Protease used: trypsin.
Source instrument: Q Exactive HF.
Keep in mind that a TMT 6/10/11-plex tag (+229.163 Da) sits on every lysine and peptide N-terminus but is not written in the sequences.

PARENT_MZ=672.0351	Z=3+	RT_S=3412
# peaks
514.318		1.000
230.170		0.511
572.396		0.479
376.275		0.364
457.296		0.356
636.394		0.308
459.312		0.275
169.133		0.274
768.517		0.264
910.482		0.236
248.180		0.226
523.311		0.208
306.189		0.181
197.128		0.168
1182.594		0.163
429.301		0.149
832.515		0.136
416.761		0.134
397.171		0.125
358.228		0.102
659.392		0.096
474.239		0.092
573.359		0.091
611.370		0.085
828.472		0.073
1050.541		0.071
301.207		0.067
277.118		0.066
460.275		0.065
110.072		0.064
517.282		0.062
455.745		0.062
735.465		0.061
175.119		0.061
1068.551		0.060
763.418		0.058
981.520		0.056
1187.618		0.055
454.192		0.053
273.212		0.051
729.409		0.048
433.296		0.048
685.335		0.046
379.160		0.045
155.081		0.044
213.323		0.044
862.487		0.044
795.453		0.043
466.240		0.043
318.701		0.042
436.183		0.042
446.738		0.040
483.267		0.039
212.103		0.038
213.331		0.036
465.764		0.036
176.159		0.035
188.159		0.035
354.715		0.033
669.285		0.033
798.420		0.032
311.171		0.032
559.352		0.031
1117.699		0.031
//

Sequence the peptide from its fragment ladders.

Neutral mass 2013.083 Da (precursor m/z 672.0351, 3+).

y ions: C-terminus first, starting mass water plus a proton (19.018):
y1 376.275: +357.257 = K(+229.16)
y2 523.311: +147.036 = M(+15.99)
y3 636.394: +113.083 = L/I
y4 735.465: +99.071 = V
y5 832.515: +97.050 = P
Between the last y ion and the whole peptide (MH+): 1181.58 = an unread stretch

The b series goes from the N-terminus, and its starting value is a proton (1.007):
b1 301.207: +300.200 = A with the terminal +229.16
b2 358.228: +57.021 = G
b3 457.296: +99.068 = V
b4 514.318: +57.022 = G
b5 611.370: +97.052 = P
b7 795.453: +184.083 = possibly P + S
b8 910.482: +115.029 = D
b9 981.520: +71.038 = A
b10 1068.551: +87.031 = S
b11 1182.594: +114.043 = N

That gives AGVGP<gap 184.083>DASNPVLM[Oxidation]K; these steps do not settle the rest. I and L are not distinguished.

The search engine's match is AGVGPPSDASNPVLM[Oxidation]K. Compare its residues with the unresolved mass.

184.083 = PS (calculated 184.085)
Total: 2013.097 Da calculated, 2013.083 Da from the precursor.

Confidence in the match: firm
Peak assignments: int. GP (155.081), int. PV-CO (169.133), int. PV (197.128), int. NP (212.103), intact tag (230.170), a1 (273.212), b1 (301.207), int. NPV (311.171), y3^2+ (318.701), b2 (358.228), y1 (376.275), int. PPSD (397.171), y5^2+ (416.761), a3 (429.301), b3 (457.296), y2-CH4SO (459.312), b4 (514.318), y2 (523.311), y3-CH4SO (572.396), b5 (611.370), y3 (636.394), y4 (735.465), y5-CH4SO (768.517), b7 (795.453), y5 (832.515), b8 (910.482), b9 (981.520), b10-H2O (1050.541), b10 (1068.551), b11 (1182.594)